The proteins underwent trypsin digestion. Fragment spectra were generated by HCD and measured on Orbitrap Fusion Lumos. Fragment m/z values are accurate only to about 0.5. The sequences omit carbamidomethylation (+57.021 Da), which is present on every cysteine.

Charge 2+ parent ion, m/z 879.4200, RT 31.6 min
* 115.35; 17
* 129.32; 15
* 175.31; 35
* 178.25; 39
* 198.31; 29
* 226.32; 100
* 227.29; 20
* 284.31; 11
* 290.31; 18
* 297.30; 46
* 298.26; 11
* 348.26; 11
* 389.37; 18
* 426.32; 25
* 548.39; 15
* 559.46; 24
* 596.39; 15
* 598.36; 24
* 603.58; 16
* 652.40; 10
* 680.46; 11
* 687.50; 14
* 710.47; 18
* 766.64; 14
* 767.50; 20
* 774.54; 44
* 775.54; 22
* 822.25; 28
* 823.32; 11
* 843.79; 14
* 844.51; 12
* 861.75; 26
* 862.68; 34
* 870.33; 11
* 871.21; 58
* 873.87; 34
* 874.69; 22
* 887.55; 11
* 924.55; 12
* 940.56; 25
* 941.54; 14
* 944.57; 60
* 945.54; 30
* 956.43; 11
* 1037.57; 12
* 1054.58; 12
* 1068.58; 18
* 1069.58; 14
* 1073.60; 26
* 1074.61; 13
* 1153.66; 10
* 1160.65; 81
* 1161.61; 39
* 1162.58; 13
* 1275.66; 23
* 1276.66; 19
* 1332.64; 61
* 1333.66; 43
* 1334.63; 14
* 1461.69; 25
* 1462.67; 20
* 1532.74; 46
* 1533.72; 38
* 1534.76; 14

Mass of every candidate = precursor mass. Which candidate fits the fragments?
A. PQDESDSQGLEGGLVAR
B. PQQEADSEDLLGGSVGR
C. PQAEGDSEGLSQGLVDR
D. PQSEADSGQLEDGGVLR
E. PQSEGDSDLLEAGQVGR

Final answer: C, PQAEGDSEGLSQGLVDR. Ion types: b and y; matched: 7 for A, 6 for B, 20 for C, 4 for D and 4 for E.

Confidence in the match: 0.99
Peak assignments:
- 175.31: y_1+
- 290.31: y_2+
- 389.37: y_3+
- 559.46: y_5+
- 687.50: y_6+
- 774.54: y_7+
- 887.55: y_8+
- 944.57: y_9+
- 1073.60: y_10+
- 1160.65: y_11+
- 1275.66: y_12+
- 1332.64: y_13+
- 1461.69: y_14+
- 1532.74: y_15+
- 226.32: b_2+
- 297.30: b_3+
- 426.32: b_4+
- 598.36: b_6+
- 1054.58: b_11-NH3+
- 198.31: a_2+
- 775.54: y_7+ M+1
- 945.54: y_9+ M+1
- 1074.61: y_10+ M+1
- 1161.61: y_11+ M+1
- 1276.66: y_12+ M+1
- 1333.66: y_13+ M+1
- 1462.67: y_14+ M+1
- 1533.72: y_15+ M+1